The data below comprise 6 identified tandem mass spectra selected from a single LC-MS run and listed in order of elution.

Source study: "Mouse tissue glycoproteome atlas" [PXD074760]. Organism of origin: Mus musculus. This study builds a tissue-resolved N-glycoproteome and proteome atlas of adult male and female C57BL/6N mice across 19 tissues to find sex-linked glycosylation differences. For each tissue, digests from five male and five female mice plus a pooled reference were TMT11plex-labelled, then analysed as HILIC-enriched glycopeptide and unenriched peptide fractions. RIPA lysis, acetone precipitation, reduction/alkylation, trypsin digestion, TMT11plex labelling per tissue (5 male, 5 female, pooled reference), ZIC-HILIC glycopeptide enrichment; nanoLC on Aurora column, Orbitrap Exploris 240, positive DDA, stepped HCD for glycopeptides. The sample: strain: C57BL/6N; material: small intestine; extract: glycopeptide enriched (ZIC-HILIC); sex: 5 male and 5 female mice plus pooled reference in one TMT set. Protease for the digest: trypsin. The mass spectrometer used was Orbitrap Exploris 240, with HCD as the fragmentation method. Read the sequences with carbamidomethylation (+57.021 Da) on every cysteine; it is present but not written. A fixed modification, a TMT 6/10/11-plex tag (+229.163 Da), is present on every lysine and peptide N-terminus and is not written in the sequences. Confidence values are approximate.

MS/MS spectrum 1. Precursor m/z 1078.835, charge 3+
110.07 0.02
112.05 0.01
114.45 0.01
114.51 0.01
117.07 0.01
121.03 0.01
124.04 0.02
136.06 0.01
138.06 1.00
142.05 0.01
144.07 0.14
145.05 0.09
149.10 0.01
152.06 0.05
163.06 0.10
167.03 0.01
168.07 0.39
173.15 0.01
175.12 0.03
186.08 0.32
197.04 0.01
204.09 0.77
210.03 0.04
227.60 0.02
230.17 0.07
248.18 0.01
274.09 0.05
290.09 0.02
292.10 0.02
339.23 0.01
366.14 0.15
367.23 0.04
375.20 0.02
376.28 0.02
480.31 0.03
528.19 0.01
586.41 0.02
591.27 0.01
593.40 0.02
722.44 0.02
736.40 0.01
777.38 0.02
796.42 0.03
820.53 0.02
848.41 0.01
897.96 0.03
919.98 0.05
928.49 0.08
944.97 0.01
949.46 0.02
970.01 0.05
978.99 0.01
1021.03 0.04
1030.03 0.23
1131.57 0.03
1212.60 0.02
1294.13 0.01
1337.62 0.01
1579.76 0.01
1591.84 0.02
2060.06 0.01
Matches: {"HLLENATASVSEAER carrying about 1379 Da of N-glycan of unsettled composition": 0.90}
Fragment annotation:
HexNAc fragment oxonium	138.06
HexNAc oxonium	204.09
HexNAc-2H2O oxonium	168.07
HexNAc-H2O oxonium	186.08
Y1(2+)	1030.03
HexHexNAc oxonium	366.14
HexNAc fragment oxonium	144.07
Y0(2+)	928.49
cleaved tag	230.17
b1	367.23
y1	175.12
Y2(2+)	1131.57
b2	480.31
y3	375.20
b4	722.44
b3	593.40
Y3(2+)	1212.60
y7	777.38
imm. H	110.07
y9	949.46
y8	848.41
y5	591.27
Hex2HexNAc oxonium	528.19
a1	339.23

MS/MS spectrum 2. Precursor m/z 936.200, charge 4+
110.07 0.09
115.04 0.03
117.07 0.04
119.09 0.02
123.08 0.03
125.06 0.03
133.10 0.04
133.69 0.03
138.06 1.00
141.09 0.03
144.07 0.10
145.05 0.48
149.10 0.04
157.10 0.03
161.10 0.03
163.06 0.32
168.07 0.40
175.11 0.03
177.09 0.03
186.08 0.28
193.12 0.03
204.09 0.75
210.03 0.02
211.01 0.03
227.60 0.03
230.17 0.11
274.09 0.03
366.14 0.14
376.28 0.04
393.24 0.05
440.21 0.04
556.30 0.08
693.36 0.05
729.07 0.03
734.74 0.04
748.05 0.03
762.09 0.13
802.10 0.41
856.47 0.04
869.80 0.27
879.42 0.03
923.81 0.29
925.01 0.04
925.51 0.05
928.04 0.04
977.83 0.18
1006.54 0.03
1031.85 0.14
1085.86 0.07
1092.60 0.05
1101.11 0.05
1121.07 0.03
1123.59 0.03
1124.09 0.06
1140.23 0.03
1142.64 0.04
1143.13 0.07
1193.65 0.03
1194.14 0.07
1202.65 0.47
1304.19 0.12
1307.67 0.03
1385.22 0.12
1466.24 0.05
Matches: {"YYHGELSYLNVTRK plus an N-glycan near 1541 Da; its composition is open": 0.90}
Fragment annotation:
HexNAc fragment oxonium	138.06
HexNAc oxonium	204.09
Y1(2+)	1202.65
Y1(3+)	802.10
HexNAc-2H2O oxonium	168.07
Y3(3+)	923.81
HexNAc-H2O oxonium	186.08
Y2(3+)	869.80
Y4(3+)	977.83
HexHexNAc oxonium	366.14
Y5(3+)	1031.85
Y2(2+)	1304.19
Y3(2+)	1385.22
cleaved tag	230.17
HexNAc fragment oxonium	144.07
imm. H	110.07
b2	556.30
b1	393.24
Y4(2+)	1466.24
Y0(2+)	1101.11
b3	693.36
y1	376.28
b5(2+)	440.21
b5	879.42

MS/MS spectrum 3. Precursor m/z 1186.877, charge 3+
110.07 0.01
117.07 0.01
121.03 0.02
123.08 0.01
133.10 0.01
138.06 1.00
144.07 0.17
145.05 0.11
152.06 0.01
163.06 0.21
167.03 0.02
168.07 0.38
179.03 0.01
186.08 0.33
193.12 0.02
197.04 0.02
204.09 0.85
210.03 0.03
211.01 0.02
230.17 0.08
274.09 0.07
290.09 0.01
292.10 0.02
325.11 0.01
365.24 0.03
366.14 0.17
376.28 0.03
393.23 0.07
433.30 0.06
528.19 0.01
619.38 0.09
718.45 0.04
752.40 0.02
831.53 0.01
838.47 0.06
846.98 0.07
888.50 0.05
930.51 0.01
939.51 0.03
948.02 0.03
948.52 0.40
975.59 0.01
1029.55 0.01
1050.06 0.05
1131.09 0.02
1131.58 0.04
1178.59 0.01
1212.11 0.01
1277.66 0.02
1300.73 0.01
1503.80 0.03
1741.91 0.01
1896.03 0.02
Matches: {"YPNNGSIVWGK plus an N-glycan near 1865 Da; its composition is open, taking the precursor as the M+1 isotope peak": 0.90}
Fragment annotation:
HexNAc fragment oxonium	138.06
HexNAc oxonium	204.09
Y1(2+)	948.52
HexNAc-2H2O oxonium	168.07
HexNAc-H2O oxonium	186.08
HexHexNAc oxonium	366.14
HexNAc fragment oxonium	144.07
y3	619.38
cleaved tag	230.17
b1	393.23
Y0(2+)	846.98
y2	433.30
Y2(2+)	1050.06
y4	718.45
Y3(2+) M+1	1131.58
y1	376.28
a1	365.24
Y3(2+)	1131.09
Y1	1896.03
Hex2HexNAc oxonium	528.19
y5	831.53
Y4(2+)	1212.11
y7	975.59
y10	1300.73

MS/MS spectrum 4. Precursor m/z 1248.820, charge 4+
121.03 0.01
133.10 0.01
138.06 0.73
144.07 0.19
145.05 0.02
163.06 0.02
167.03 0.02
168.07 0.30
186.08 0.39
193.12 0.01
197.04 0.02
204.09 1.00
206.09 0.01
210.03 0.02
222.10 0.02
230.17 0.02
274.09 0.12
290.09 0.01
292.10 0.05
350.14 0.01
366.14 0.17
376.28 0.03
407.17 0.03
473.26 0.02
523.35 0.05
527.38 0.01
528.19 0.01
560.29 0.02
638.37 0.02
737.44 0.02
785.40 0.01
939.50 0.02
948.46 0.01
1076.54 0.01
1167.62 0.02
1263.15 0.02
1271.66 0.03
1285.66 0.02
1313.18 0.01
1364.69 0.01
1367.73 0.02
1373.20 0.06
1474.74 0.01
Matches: {"QDSPQYNLSIEVSDVDFK plus an N-glycan near 2450 Da; its composition is open": 0.90}
Fragment annotation:
HexNAc oxonium	204.09
HexNAc fragment oxonium	138.06
HexNAc-H2O oxonium	186.08
HexNAc-2H2O oxonium	168.07
HexNAc fragment oxonium	144.07
HexHexNAc oxonium	366.14
NeuAc-H2O oxonium	274.09
Y1(2+)	1373.20
NeuAc oxonium	292.10
y2	523.35
y1	376.28
Y0(2+)	1271.66
b2	473.26
cleaved tag	230.17
y4	737.44
y6	939.50
y3	638.37
y8	1167.62
b3	560.29
y10	1367.73
Hex2HexNAc oxonium	528.19
b5	785.40
Y2(2+)	1474.74
b6	948.46

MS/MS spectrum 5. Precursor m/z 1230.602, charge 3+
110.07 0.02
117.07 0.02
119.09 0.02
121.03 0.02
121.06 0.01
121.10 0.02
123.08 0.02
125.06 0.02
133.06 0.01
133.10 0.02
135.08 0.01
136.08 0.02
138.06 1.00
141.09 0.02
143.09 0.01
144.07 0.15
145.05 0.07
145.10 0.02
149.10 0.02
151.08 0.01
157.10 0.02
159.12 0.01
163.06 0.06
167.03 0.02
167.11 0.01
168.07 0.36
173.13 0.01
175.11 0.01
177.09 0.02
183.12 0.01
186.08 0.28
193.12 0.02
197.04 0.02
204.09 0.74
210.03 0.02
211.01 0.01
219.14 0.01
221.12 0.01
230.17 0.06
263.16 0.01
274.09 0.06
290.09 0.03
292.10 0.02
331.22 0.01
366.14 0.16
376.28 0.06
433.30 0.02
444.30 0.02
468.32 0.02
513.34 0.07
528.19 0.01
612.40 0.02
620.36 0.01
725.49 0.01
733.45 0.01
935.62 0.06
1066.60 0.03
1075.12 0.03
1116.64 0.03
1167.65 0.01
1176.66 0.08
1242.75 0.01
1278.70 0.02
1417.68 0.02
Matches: {"TIYNWSGYPLLVHK plus an N-glycan near 1541 Da; its composition is open": 0.90}
Fragment annotation:
HexNAc fragment oxonium	138.06
HexNAc oxonium	204.09
HexNAc-2H2O oxonium	168.07
HexNAc-H2O oxonium	186.08
HexHexNAc oxonium	366.14
HexNAc fragment oxonium	144.07
Y1(2+)	1176.66
y2	513.34
cleaved tag	230.17
y1	376.28
y6	935.62
Y0(2+)	1075.12
y3	612.40
imm. H	110.07
b2	444.30
y6(2+)	468.32
imm. Y	136.08
y9	1242.75
b1	331.22
y4	725.49
Hex2HexNAc oxonium	528.19

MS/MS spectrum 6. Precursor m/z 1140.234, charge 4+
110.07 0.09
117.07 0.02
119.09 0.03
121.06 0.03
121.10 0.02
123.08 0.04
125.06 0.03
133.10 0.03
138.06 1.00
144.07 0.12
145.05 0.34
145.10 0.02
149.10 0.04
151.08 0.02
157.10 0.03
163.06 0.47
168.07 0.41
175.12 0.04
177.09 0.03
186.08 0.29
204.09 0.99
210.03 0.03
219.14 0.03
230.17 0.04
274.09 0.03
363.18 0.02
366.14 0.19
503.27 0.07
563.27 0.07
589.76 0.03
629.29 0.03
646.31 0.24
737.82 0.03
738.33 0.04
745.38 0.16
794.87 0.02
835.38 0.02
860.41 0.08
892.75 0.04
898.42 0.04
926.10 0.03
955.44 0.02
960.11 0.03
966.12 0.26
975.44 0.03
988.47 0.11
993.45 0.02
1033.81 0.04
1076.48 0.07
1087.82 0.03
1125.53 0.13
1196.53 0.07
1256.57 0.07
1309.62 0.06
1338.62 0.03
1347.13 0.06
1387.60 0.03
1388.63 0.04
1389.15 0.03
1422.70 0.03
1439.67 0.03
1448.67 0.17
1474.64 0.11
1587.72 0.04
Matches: {"ASDMN[Glycan:HexNAc2Hex9]SSALISMMHQDVPWGMR": 0.90}
Monoisotopic mass: 4556.8774 Da; Explained intensity: 74%; Backbone bonds with an ion: 14 of 21
Fragment annotation:
HexNAc fragment oxonium	138.06
HexNAc oxonium	204.09
HexNAc-2H2O oxonium	168.07
HexNAc-H2O oxonium	186.08
Y1(3+)	966.12
y5	646.31
HexHexNAc oxonium	366.14
Y1(2+)	1448.67
y6	745.38
y9	1125.53
HexNAc fragment oxonium	144.07
y8	988.47
y12	1474.64
imm. H	110.07
y7	860.41
y10	1256.57
b3	503.27
y9(2+)	563.27
Y0(2+)	1347.13
Y2(3+)	1033.81
cleaved tag	230.17
y1	175.12
Y0(3+)	898.42
y12(2+) M+1	738.33
y13	1587.72
y5-17	629.29
y12(2+)	737.82
y11	1387.60
b8-18	975.44
Y3(3+)	1087.82
b6	835.38
y3	363.18
b8	993.45